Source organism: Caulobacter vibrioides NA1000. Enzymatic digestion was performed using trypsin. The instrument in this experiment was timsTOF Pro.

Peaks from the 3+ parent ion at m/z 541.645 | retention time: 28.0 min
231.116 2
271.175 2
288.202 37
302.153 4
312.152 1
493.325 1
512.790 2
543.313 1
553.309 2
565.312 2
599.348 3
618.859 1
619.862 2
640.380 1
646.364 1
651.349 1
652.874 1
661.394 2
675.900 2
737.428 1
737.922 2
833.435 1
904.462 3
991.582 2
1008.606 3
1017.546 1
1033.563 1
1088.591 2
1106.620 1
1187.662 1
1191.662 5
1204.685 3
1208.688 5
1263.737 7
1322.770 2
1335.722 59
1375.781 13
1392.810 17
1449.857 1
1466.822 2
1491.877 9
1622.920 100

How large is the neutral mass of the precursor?
From (m/z − 1.00728) × 3 we get 1621.913 Da.

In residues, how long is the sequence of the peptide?
14 residues in total.

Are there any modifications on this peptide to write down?
None to report.

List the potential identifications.
#1 MVAIAERPRPVDIR (99%)

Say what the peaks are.
ion	m/z
b2	231.116
y2-NH3	271.175
y2	288.202
b3	302.153
b9 2+	512.790
int PRPVD	565.312
y5	599.348
y11-NH3 2+	652.874
y11 2+	661.394
y13-NH3 2+	737.922
y8-NH3	991.582
y8	1008.606
y10-NH3	1191.662
y10	1208.688
b12	1335.722
y12-NH3	1375.781
y12	1392.810
y13	1491.877
precursor	1622.920

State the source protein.
Acyl-CoA thioesterase 2 (CCNA_03764, A0A0H3CDZ4), residues 146 to 159.